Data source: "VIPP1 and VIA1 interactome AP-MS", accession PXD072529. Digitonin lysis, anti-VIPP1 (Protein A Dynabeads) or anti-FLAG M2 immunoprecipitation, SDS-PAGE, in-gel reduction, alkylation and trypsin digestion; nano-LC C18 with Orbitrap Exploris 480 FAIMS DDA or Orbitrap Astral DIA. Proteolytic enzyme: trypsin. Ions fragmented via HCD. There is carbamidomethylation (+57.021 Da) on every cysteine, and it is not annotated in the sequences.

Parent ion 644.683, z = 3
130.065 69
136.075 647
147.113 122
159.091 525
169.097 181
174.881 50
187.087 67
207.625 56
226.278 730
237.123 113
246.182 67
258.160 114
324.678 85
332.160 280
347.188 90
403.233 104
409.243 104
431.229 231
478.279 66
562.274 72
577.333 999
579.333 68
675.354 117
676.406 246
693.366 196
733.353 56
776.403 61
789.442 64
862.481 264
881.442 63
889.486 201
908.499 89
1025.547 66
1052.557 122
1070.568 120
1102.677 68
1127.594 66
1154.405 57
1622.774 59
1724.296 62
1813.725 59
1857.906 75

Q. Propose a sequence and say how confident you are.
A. LLHNNTLTYWVPAYVK [confident, 99%]

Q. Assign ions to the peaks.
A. y1 = 147.11, y2 = 246.18, y3 = 409.24, y5 = 577.33, y6 = 676.41, y7 = 862.48, y8 = 1025.55, b4 = 478.28, b6 = 693.37, b6++ = 347.19, b9 = 1070.57, y13-NH3++ = 776.40, b6-H2O = 675.35, b8-H2O = 889.49, b9-H2O = 1052.56, int(PA) = 169.10, int(PAY) = 332.16, int(VPAY) = 431.23, Imm-Y = 136.08, Imm-W = 159.09

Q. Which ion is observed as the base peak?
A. m/z 577.333 is y5: the last 5 residues (PAYVK), charge 1+.

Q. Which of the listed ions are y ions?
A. y1, y2, y3, y5, y6, y7 and y8.

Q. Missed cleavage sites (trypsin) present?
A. No missed sites.

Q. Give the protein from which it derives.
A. isoleucine--tRNA ligase (CHLRE_16g651750v5, A8J9F3, Chlamydomonas reinhardtii), residues 449 to 464.